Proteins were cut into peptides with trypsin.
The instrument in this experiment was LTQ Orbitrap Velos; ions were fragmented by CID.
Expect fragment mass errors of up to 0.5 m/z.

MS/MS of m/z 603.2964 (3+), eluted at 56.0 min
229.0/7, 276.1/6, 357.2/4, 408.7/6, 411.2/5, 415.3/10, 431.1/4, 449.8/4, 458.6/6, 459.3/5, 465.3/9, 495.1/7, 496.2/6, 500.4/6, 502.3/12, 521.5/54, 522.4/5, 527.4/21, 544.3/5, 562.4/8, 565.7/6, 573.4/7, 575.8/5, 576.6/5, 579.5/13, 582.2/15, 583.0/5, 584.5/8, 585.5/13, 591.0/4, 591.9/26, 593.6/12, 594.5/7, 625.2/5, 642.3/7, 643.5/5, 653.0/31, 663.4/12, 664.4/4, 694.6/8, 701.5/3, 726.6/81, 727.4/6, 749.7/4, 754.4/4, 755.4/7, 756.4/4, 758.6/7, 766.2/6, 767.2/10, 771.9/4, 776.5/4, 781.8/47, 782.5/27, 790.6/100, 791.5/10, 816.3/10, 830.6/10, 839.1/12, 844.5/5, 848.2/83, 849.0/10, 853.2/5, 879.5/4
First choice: LDQFM(+15.99)DLIDKAPEEK - confident, 99%
PTMs: oxidation on M5
Chemical formula: C79H126N18O28S
Monoisotopic mass: 1806.8710 Da
Backbone bonds with an ion: 12 of 14
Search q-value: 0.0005
Precursor neutral mass: 1806.867 Da
Order not shown by the fragments: P12-E13, E14-K15
Interpreted peaks: 790.6 -> y13++, 848.2 -> y14++, 726.6 -> y12++, 521.5 -> y9++ or y13-H2O+++, 653.0 -> y11++, 527.4 -> y13+++, 579.5 -> y10++, 502.3 -> y4, 839.1 -> y14-H2O++, 816.3 -> y7, 767.2 -> b13++, 465.3 -> y8++, 573.4 -> y5, 229.0 -> b2, 766.2 -> b6, 408.7 -> y7++, 276.1 -> y2, 357.2 -> b3, 879.5 -> b7, 701.5 -> y6